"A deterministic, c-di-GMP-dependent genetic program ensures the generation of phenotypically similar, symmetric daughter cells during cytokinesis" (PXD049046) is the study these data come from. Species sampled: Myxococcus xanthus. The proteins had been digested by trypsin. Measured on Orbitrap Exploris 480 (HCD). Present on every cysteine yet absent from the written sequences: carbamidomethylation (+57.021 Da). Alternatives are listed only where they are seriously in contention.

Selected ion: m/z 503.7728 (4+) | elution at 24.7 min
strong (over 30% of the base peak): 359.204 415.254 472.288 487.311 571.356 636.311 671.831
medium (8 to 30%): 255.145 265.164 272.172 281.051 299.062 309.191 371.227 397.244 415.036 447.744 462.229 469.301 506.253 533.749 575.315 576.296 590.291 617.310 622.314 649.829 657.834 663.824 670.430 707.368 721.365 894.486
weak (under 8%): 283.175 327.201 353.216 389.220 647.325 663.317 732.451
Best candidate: KLNEQGHFGPYAVVLSPR (0.90)
Monoisotopic mass: 2011.0639 Da; Error: -0.9 ppm; Share of listed intensity explained: 41%; Bonds covered: 7 of 17; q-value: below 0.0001; Species: Myxococcus xanthus
Annotation: y2-17 = 255.145 | y2 = 272.172 | y6-17^2 = 327.201 | y3 = 359.204 | int VLSP = 397.244 | y4 = 472.288 | b9^2 = 506.253 | y5 = 571.356 | b11^2 = 636.311 | b12-17^2 = 663.317 | y6 = 670.430 | b12^2 = 671.831 | b13^2 = 721.365